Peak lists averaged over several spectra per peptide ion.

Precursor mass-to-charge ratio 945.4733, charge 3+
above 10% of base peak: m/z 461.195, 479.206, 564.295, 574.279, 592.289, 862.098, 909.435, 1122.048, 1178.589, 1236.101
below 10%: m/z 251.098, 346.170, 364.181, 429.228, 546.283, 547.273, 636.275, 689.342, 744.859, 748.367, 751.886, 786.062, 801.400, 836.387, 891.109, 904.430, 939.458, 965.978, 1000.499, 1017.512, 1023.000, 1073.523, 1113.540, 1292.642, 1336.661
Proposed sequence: YSIDLPTNLSEIRPGQDVTVTTDN[Deamidated]GK (99%)
Formula: C121H196N32O46; Calculated monoisotopic mass: 2833.3981 Da; Explained intensity: 94%
What each peak is:
mz,ion
251.098,b2+
346.170,b3-H2O+
364.181,b3+
429.228,int SIDL
461.195,b4-H2O+
479.206,b4+
564.295,a5+
574.279,b5-H2O+
592.289,b5+
636.275,y6+
689.342,b6+
744.859,y14++
751.886,b13++
801.400,y15++
836.387,y8+
862.098,y24+++
891.109,y25+++
904.430,b8+
909.435,y17++
939.458,prec-H2O+++
965.978,y18++
1017.512,b9+
1023.000,y19++
1073.523,y20++
1113.540,y21-NH3++
1122.048,y21++
1178.589,y22++
1236.101,y23++
1292.642,y24++

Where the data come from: Sample species: Zea mays. Spectra were acquired by CID fragmentation.